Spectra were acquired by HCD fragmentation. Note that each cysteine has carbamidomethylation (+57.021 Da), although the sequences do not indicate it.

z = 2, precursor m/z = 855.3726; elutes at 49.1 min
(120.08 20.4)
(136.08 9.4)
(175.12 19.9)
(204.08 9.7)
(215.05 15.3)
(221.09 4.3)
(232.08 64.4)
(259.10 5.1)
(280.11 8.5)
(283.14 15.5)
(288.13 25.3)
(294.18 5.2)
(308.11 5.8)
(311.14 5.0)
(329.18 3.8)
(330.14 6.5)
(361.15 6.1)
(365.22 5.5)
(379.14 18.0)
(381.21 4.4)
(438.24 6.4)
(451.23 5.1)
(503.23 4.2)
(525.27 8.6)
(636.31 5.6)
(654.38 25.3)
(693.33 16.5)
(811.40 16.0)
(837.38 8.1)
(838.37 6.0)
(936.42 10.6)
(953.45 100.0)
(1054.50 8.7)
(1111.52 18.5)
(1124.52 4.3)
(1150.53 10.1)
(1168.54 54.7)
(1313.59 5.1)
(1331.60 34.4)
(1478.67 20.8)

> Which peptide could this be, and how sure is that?
* ACFYGGTPYGGQFER (very strong, 99%)

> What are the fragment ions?
175.12,y1
451.23,y3
636.31,y5
693.33,y6
953.45,y8
1054.50,y9
1111.52,y10
1168.54,y11
1331.60,y12
1478.67,y13
232.08,b2
379.14,b3
936.42,y8-NH3
1150.53,y11-H2O
1313.59,y12-H2O
204.08,a2
221.09,internal YG
280.11,internal CF-CO
283.14,internal FY-CO
308.11,internal CF
311.14,internal FY
503.23,internal PYGGQ
120.08,immonium F
136.08,immonium Y

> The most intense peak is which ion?
The identity of the m/z 953.45 peak is y8: the last 8 residues (PYGGQFER), charge 1+.

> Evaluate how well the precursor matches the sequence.
Error in ppm: +0.1 (calculated m/z 855.3725).

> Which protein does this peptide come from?
Nucleolar RNA helicase 2 (DDX21, Q9NR30), residues 290 to 304.

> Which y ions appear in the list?
y1, y3, y5, y6, y8, y9, y10, y11, y12 and y13.